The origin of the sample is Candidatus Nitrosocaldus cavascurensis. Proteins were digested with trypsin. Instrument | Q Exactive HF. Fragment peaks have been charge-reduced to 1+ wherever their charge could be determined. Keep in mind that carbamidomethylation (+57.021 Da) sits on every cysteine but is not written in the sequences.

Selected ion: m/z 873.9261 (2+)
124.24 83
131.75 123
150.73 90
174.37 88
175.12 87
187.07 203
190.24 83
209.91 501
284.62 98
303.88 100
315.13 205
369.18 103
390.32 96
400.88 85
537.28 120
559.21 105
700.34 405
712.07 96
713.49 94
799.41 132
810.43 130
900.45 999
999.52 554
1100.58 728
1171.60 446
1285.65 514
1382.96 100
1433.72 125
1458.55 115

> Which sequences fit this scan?
GEQFNATVTVYYQAR (prob. 99%)

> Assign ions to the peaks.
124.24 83 unassigned
131.75 123 unassigned
150.73 90 unassigned
174.37 88 unassigned
175.12 87 y(1)
187.07 203 b(2)
190.24 83 unassigned
209.91 501 unassigned
284.62 98 unassigned
303.88 100 unassigned
315.13 205 b(3)
369.18 103 unassigned
390.32 96 unassigned
400.88 85 unassigned
537.28 120 y(4)
559.21 105 b(5)-NH3
700.34 405 y(5)
712.07 96 unassigned
713.49 94 unassigned
799.41 132 y(6)
810.43 130 unassigned
900.45 999 y(7)
999.52 554 y(8)
1100.58 728 y(9)
1171.60 446 y(10)
1285.65 514 y(11)
1382.96 100 unassigned
1433.72 125 unassigned
1458.55 115 unassigned

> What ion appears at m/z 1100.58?
m/z 1100.58 = y(9); the last 9 residues (TVTVYYQAR), charge 1+.